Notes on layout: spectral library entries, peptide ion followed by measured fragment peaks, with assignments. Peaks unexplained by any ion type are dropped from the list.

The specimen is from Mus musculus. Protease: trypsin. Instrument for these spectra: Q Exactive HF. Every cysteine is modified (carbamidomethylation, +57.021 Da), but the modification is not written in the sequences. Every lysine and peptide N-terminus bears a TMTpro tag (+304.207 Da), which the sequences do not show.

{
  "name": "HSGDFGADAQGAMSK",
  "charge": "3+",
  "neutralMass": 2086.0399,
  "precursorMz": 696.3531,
  "moz": [120.0810, 187.0715, 305.2138, 342.1751, 351.1801, 414.2778, 424.7140, 442.2731, 444.2194, 451.3196, 453.2250, 488.7435, 529.3053, 537.2518, 538.3519, 546.2576, 581.7740, 645.8048, 669.3924, 674.3161, 701.3532, 740.4298, 797.4503, 848.4222, 905.4438, 908.4810, 976.4800, 1091.5074, 1162.5419],
  "intensity": [9, 6, 16, 9, 61, 7, 15, 29, 11, 36, 61, 24, 7, 11, 58, 100, 11, 7, 39, 14, 39, 12, 34, 9, 8, 8, 7, 17, 10],
  "assignment": ["imm. F", "AD internal", "cleaved tag", "b4-H2O^2+", "b4^2+", "a1", "b5^2+", "b1", "b6-H2O^2+", "y1", "b6^2+", "b7^2+", "b2", "b8-H2O^2+", "y2", "b8^2+", "b9^2+", "b10^2+", "y3", "b11^2+", "b4", "y4", "y5", "b5", "b6", "y6-NH3", "b7", "b8", "b9"]
}
Match probability: 99%